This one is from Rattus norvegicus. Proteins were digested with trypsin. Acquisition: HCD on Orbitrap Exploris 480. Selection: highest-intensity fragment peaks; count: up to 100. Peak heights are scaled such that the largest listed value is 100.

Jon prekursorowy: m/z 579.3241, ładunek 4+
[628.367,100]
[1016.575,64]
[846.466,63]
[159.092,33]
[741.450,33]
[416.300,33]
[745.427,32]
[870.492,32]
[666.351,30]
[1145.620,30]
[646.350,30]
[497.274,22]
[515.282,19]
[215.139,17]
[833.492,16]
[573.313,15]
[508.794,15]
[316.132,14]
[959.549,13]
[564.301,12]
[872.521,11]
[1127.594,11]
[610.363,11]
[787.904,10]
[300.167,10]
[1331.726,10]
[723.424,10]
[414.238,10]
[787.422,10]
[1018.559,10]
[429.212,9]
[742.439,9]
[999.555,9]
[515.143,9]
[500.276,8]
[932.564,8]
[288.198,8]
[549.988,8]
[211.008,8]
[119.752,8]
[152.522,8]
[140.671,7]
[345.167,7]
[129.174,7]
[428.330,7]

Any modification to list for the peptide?
Yes. Present: deamidation on N2.

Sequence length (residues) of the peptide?
Residues: 20.

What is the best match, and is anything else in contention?
KN[Deamidated]GLTLIELWEGLTVDDIRK
How sure: 90%

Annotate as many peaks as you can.
159.092 → W immonium
215.139 → internal-LT
316.132 → internal-WE
414.238 → b(4)
416.300 → y(3)
429.212 → internal-ELW
497.274 → b(5)-H2O
500.276 → y(9)-NH3++
508.794 → y(9)++
515.282 → b(5)
564.301 → y(10)-H2O++
573.313 → y(10)++
610.363 → b(6)-H2O
628.367 → b(6)
646.350 → y(5)
666.351 → y(11)++
741.450 → b(7)
745.427 → y(6)
787.422 → y(13)++
846.466 → y(7)
870.492 → b(8)
959.549 → y(8)
999.555 → y(9)-NH3
1016.575 → y(9)
1127.594 → y(10)-H2O
1145.620 → y(10)

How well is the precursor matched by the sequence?
Error in ppm: +4.0 (calculated m/z 579.3218).

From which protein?
Succinyl-CoA:3-ketoacid coenzyme A transferase 1, mitochondrial (Oxct1, B2GV06), residues 481 to 500.

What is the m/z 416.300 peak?
That peak, m/z 416.300, is y(3): the last 3 residues (IRK), charge 1+.